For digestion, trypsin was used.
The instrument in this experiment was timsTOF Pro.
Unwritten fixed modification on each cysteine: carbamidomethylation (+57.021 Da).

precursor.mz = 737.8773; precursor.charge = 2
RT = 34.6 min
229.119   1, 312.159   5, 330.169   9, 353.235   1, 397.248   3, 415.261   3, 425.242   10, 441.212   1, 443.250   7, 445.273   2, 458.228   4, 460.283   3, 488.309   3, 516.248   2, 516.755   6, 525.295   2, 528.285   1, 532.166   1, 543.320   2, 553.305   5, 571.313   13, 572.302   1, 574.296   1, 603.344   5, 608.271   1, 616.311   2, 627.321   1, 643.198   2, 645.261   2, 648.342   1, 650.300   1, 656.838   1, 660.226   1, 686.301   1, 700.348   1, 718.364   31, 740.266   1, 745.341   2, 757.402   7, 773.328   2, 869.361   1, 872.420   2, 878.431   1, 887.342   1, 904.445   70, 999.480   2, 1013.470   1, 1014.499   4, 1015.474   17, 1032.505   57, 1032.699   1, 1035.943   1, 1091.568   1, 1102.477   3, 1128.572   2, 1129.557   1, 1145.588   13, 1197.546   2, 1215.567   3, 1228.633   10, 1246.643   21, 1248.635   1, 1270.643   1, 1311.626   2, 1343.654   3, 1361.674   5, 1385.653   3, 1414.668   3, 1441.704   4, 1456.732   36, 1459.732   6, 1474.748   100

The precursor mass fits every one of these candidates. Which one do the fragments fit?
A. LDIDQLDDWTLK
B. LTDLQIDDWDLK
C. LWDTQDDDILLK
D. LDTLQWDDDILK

D - LDTLQWDDDILK. Compare the matched b and y ions: 4 for A, 9 for B, 4 for C and 17 for D.

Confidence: very high, 99%
Peaks accounted for: 488.309 y(4); 603.344 y(5); 718.364 y(6); 904.445 y(7); 1032.505 y(8); 516.755 y(8)^2; 1145.588 y(9); 1246.643 y(10); 1361.674 y(11); 229.119 b(2); 330.169 b(3); 443.250 b(4); 571.313 b(5); 757.402 b(6); 872.420 b(7); 1102.477 b(9); 1215.567 b(10); 700.348 y(6)-H2O; 1014.499 y(8)-H2O; 1015.474 y(8)-NH3; 1128.572 y(9)-NH3; 1228.633 y(10)-H2O; 1343.654 y(11)-H2O; 312.159 b(3)-H2O; 425.242 b(4)-H2O; 553.305 b(5)-H2O; 1197.546 b(10)-H2O; 1311.626 b(11)-NH3; 415.261 a(4); 543.320 a(5); 1474.748 prec; 458.228 DTLQ internal